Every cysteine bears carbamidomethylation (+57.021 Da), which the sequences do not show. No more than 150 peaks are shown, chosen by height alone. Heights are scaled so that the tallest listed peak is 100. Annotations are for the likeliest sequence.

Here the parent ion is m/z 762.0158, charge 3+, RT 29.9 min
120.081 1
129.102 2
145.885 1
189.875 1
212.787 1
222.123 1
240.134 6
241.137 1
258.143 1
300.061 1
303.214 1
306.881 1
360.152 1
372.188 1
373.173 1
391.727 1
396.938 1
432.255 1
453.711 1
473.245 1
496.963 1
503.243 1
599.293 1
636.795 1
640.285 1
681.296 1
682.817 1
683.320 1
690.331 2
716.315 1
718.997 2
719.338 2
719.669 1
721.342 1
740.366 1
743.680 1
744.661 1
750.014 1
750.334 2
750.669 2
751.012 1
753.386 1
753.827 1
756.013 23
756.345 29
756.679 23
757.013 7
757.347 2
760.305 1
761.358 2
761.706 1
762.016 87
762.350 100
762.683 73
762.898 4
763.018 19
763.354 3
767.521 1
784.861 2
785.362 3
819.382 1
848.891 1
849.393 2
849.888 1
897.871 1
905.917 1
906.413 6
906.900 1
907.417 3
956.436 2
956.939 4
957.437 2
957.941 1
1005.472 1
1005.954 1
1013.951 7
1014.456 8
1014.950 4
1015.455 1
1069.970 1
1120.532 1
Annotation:
| m/z | ion |
|---|---|
| 303.214 | y2 +RK |
| 432.255 | y3 +E |
| 819.382 | y6 +EEE |
| 906.413 | y7 +S |
| 453.711 | y7^2 |
| 1005.472 | y8 +V |
| 503.243 | y8^2 |
| 682.817 | y12^2 |
| 784.861 | y14^2 +GF |
| 848.891 | y15^2 +Q |
| 905.917 | y16^2 +N |
| 956.436 | y17^2 +T |
| 1013.951 | y18^2 +N[Deamidated] |
| 718.997 | y19^3 +K |
| 258.143 | b2 +EK |
| 373.173 | b3 +N[Deamidated] |
| 716.315 | b6 +TNQ |
| 640.285 | b12^2 |
| 129.102 | y1-H2O |
| 240.134 | b2-H2O |
| 681.296 | b13-NH3^2 |
| 756.013 | precursor-H2O^3 |
| 762.016 | precursor^3 |
| 360.152 | int SSAN |
| 372.188 | int SANV |
| 120.081 | F immonium |
| 241.137 | b2-H2O iso1 |
| 683.320 | y12^2 iso1 |
| 719.338 | y19^3 iso1 |
| 719.669 | y19^3 iso2 |
| 756.345 | precursor-H2O^3 iso1 |
| 756.679 | precursor-H2O^3 iso2 |
| 757.013 | precursor-H2O^3 iso3 |
| 762.350 | precursor^3 iso1 |
| 762.683 | precursor^3 iso2 |
| 763.018 | precursor^3 iso3 |
| 785.362 | y14^2 iso1 |
| 907.417 | y7 iso1 |
| 956.939 | y17^2 iso1 |
| 957.437 | y17^2 iso2 |
| 957.941 | y17^2 iso3 |
| 1014.456 | y18^2 iso1 |
| 1014.950 | y18^2 iso2 |
| 1015.455 | y18^2 iso3 |
Candidate peptides: {"EKN[Deamidated]TNQGFSSANVSEEEERK": 0.90, "EKNTN[Deamidated]QGFSSANVSEEEERK": 0.05}
Modifications: deamidation on N3
Formula: C92H146N28O40
Calculated mass: 2283.0251 Da
Error: +0.2 ppm
Matched intensity: 92%
Bonds covered: 12 of 19
From protein: Uncharacterized protein C19orf44 (C19orf44, Q9H6X5)
Protein's organism: Homo sapiens
Order taken from the database: G7-F8, S9-N12, R19-K20

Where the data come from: The sample analysed here came from Homo sapiens. Enzyme: trypsin. Fragmented using HCD.